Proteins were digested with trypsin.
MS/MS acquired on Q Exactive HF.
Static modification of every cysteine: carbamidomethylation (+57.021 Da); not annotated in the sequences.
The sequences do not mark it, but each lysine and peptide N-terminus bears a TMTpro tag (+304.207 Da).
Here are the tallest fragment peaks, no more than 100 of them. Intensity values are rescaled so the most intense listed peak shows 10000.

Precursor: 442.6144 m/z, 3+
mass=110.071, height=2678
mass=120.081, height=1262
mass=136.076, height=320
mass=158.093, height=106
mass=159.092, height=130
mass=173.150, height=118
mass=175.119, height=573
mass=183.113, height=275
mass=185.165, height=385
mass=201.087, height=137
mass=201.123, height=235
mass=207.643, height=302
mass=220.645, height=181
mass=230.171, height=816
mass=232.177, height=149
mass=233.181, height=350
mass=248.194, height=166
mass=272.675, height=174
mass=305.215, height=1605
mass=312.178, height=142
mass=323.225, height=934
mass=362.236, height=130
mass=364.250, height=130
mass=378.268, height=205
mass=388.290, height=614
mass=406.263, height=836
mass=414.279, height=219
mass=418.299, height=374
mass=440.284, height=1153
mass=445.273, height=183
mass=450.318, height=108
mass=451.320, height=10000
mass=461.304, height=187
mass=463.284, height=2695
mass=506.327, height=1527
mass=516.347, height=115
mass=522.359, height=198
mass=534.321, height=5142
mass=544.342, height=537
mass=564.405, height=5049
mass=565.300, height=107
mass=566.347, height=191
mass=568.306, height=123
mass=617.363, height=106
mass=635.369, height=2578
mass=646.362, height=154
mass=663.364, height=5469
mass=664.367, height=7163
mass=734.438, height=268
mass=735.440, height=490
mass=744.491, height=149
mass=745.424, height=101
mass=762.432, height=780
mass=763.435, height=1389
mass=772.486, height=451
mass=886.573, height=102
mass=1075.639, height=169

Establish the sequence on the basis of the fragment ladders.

The precursor ion (m/z 442.6144, charge 3+) has a neutral mass of 1324.821 Da.

Reading from the N-terminal end, the b series starts at a proton (1.007):
b1 406.263: +405.256 = T with the terminal +304.21
b2 463.284: +57.021 = G
b3 534.321: +71.037 = A
b4 663.364: +129.043 = E
b5 762.432: +99.068 = V
Between the last b ion and the whole peptide (MH+ - H2O): 545.39 = a mass that would fit K(+304.21) + L/I

Partial sequence: TGAEV<gap 545.39>.

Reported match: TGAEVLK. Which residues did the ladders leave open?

545.39 = LK[TMTpro] (calculated 545.386)
Whole peptide: calculated 1324.821 Da, measured 1324.821.

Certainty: confident, 99%
Annotated peaks:
451.320 y1+
564.405 y2+
406.263 b1+
463.284 b2+
534.321 b3+
663.364 b4+
762.432 b5+
445.273 b2-H2O+
378.268 a1+
506.327 a3+
635.369 a4+
734.438 a5+
201.087 internal AE
305.215 tag ion